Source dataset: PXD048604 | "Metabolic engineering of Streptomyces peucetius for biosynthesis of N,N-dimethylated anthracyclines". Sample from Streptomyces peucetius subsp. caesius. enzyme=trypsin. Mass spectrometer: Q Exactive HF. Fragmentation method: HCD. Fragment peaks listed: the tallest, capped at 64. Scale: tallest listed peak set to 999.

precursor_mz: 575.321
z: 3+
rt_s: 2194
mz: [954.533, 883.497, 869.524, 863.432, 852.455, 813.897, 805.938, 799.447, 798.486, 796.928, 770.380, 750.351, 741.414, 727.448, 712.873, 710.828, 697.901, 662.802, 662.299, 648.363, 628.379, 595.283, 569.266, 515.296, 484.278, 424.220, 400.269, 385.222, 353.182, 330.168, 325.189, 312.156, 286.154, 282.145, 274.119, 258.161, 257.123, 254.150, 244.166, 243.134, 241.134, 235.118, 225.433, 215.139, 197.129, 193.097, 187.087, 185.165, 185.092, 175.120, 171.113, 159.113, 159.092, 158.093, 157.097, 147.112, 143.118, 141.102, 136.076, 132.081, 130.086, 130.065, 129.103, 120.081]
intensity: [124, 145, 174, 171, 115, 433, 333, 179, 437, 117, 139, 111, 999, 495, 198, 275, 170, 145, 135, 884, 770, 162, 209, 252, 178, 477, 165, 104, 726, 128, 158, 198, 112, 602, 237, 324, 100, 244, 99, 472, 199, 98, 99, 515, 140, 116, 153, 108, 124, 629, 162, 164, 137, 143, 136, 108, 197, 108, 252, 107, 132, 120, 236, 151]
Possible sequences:
1) IESVGAGRAPEGLGGVVR, 90%
Backbone bonds with an ion: 7 of 17
Neutral mass: 1722.941 Da
Fragment ions: 741.41 [y16²⁺]; 648.36 [y14²⁺]; 175.12 [y1]; 215.14 [a2]; 243.13 [b2]; 805.94 [y17²⁺]; 312.16 [b3-H2O]; 697.90 [y15²⁺]; 883.50 [y9]; 158.09 [y1-NH3]; 330.17 [b3]; 954.53 [y10]; 796.93 [y17-H2O²⁺]